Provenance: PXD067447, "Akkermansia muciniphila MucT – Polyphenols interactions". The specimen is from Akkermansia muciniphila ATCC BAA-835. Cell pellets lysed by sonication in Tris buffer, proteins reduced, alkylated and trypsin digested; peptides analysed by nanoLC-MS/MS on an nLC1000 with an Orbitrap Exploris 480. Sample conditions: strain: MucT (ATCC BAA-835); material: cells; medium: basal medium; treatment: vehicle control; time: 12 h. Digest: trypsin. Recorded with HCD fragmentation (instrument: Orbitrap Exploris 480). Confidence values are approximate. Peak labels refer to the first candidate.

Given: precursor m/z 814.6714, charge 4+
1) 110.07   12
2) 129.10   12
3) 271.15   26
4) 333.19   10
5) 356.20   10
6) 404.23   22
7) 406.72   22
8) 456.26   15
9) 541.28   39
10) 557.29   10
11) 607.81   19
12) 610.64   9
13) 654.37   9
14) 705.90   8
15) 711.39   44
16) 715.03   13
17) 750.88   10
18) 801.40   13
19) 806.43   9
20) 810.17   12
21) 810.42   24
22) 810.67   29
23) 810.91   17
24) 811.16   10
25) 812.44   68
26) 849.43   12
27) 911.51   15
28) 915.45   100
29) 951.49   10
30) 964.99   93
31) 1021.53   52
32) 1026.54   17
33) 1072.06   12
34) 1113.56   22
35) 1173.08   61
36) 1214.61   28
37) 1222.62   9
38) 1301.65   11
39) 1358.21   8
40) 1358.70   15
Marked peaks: 110.07 = Imm-H, 271.15 = y5(2+), 333.19 = y3, 356.20 = y7(2+), 404.23 = y4, 406.72 = y8(2+), 456.26 = y9(2+), 541.28 = y5, 557.29 = y11(2+), 607.81 = y12(2+), 610.64 = b17(3+), 654.37 = y6, 711.39 = y7, 715.03 = b20(3+), 750.88 = b14(2+), 801.40 = b15(2+), 810.17 = prec-H2O(4+), 810.42 = prec-NH3(4+), 810.67 = prec-NH3(4+) M+1, 810.91 = prec-NH3(4+) M+2, 811.16 = prec-NH3(4+) M+3, 812.44 = y8, 849.43 = b16-NH3(2+), 911.51 = y9, 915.45 = b17(2+), 951.49 = b27(3+), 964.99 = b18(2+), 1021.53 = b19(2+), 1026.54 = y10, 1072.06 = b20(2+), 1113.56 = y11, 1173.08 = b22(2+), 1214.61 = y12, 1222.62 = b23(2+), 1301.65 = b25(2+), 1358.21 = b26(2+), 1358.70 = b26(2+) M+1
Assignment: SAAESSRELRNAVETLDVITSDVTGIHATGR
Estimated confidence: 90%
Other candidates: -
PTMs: none | Chemical formula: C134H227N43O51 | Theoretical neutral mass: 3254.6491 Da | Precursor mass error: +2.3 ppm | Share of listed intensity explained: 97% | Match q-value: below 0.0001 | Protein match: Uncharacterized protein (Amuc_0513, B2UNY1) | Residues whose order the peaks leave open: S1-E14, L16-D17, T29-R31